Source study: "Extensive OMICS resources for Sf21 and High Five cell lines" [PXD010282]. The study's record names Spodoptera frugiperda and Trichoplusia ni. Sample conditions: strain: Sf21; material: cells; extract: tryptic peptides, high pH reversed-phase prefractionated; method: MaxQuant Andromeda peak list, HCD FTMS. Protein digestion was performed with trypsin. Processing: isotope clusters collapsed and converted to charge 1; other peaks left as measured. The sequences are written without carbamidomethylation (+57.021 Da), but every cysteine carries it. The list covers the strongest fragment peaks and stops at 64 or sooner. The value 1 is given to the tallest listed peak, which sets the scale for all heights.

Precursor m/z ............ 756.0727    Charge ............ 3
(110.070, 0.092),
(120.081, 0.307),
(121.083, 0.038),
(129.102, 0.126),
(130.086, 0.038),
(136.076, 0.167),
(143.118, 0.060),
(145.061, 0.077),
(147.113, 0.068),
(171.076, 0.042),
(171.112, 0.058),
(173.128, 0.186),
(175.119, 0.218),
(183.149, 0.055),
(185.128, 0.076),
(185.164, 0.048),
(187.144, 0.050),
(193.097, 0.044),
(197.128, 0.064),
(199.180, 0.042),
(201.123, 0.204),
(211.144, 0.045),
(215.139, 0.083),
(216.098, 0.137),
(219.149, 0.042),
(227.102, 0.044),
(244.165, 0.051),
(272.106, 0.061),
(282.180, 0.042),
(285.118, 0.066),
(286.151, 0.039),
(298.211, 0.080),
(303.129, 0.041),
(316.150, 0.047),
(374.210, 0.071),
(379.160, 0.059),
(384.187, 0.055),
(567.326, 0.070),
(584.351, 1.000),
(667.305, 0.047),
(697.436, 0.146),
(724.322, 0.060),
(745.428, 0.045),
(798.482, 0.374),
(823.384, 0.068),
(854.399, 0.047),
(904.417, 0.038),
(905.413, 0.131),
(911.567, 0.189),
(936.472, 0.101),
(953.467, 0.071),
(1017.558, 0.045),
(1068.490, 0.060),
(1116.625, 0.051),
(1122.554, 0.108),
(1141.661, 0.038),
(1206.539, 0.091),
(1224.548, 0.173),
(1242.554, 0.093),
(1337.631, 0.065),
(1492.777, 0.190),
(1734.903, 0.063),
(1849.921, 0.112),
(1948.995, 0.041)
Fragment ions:
y1 +R: 175.119
y3 +AQ: 374.210
y5 +PL: 584.351
y6 +L: 697.436
y7 +T: 798.482
y8 +I: 911.567
b2 +SG: 145.061
b3 +A: 216.098
b4 +S: 303.129
b9: 854.399
b10 +V: 953.467
b11 +D: 1068.490
b13 +SS: 1242.554
y2-NH3: 286.151
y5-NH3: 567.326
b4-H2O: 285.118
b5-H2O: 384.187
b13-H2O: 1224.548
b14-H2O: 1337.631
int. SL-CO: 173.128
int. LP-CO: 183.149
int. LA: 185.128
int. IT-CO: 187.144
int. IT-H2O: 197.128
int. SL: 201.123
int. LP: 211.144
int. IT: 215.139
int. PLA: 282.180
int. SLD: 316.150
H immonium: 110.070
Candidates:
  SGASVSLDHVDSSIITLPLAQR, 0.99
Precursor mass error: -0.1 ppm
Explained intensity: 60%
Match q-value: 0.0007
Observed mass: 2265.196 Da
Order not shown by the fragments: S1-G2, V5-H9, P18-L19, A20-Q21